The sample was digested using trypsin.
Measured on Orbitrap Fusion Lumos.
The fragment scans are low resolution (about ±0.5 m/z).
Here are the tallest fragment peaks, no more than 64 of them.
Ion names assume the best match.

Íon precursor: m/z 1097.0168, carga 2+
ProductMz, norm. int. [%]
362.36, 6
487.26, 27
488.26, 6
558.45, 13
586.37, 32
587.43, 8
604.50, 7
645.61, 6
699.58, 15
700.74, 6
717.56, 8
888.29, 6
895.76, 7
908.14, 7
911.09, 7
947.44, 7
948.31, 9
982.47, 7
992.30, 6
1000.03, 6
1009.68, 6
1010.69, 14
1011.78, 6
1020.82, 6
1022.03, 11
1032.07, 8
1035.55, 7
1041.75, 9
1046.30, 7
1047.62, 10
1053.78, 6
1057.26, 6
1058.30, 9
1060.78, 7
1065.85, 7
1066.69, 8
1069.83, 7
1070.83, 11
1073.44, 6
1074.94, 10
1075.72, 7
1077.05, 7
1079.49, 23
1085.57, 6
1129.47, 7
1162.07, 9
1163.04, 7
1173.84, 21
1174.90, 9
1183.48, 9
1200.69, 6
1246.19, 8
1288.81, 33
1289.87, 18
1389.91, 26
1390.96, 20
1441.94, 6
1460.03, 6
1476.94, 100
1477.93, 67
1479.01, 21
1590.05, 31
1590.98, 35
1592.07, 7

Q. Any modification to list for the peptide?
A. No, none to report.

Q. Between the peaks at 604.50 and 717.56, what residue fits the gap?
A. Gap of 113.06 observed, consistent with residue mass 113.08 for leucine or isoleucine (L/I).

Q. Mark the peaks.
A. y7 (645.61), y9 (895.76), y10 (1010.69), y11 (1173.84), y12 (1288.81), y13 (1389.91), y14 (1476.94), y15 (1590.05), b5 (604.50), b6 (717.56), b9 (1020.82), b4-H2O (487.26), b5-H2O (586.37), b6-H2O (699.58), b4-H2O 13C (488.26), b5-H2O 13C (587.43), b6-H2O 13C (700.74), y10 13C (1011.78), y11 13C (1174.90), y12 13C (1289.87), y13 13C (1390.96), y14 13C (1477.93), y15 13C (1590.98)

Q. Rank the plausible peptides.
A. EPYDVISTDYDSYALVSGAK [firm]

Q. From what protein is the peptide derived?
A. Lipocalin/cytosolic fatty-acid binding domain-containing protein (SELMODRAFT_127283, D8SXG0), residues 139 to 158 (not unique: other genes encoding it, 1).

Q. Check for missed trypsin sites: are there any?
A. No site was missed.